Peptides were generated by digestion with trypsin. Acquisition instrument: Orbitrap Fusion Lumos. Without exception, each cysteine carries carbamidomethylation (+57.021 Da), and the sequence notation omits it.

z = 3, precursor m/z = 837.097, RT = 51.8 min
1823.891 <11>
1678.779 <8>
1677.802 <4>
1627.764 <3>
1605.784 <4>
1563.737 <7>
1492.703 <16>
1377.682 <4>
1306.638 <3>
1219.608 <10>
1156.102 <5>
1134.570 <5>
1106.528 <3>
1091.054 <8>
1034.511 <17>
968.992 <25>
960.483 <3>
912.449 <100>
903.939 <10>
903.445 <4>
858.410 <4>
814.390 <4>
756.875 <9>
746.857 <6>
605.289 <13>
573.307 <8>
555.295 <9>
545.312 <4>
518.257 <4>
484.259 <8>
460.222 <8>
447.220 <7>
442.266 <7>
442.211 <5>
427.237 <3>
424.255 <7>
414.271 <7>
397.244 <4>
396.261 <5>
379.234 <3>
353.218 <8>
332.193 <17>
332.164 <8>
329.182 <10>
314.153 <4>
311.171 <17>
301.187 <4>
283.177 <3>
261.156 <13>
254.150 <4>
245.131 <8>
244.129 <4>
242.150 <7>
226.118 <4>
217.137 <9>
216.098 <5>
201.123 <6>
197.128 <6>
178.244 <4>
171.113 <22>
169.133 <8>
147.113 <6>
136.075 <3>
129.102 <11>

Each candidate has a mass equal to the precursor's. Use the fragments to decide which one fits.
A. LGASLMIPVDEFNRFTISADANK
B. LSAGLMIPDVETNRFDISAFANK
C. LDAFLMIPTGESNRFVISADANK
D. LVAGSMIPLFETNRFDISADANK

Candidate A. Matched b and y ions by option: 20 for A, 13 for B, 6 for C and 8 for D.

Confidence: 99%
Assigned peaks:
mz,ion
912.449,y16++
968.992,y17++
171.113,b2
311.171,b4-H2O
332.193,y3
1034.511,y18++
261.156,y2
605.289,y6
1823.891,y16
129.102,y1-H2O
903.939,y16-NH3++
329.182,b4
1219.608,y11-NH3
217.137,int. LM-CO
756.875,y13++
555.295,b6-H2O
245.131,int. LM
573.307,b6
1091.054,y19++
332.164,int. SLM
169.133,int. PV-CO
242.150,b3
414.271,a5
442.266,b5
447.220,y4
424.255,b5-H2O
147.113,y1
197.128,int. PV
201.123,int. SL
1134.570,y20++
216.098,int. GAS
518.257,y5
545.312,a6
903.445,y16-H2O++
814.390,y14++
314.153,int. SLM-H2O
301.187,a4
244.129,y2-NH3
1627.764,y14
960.483,y17-NH3++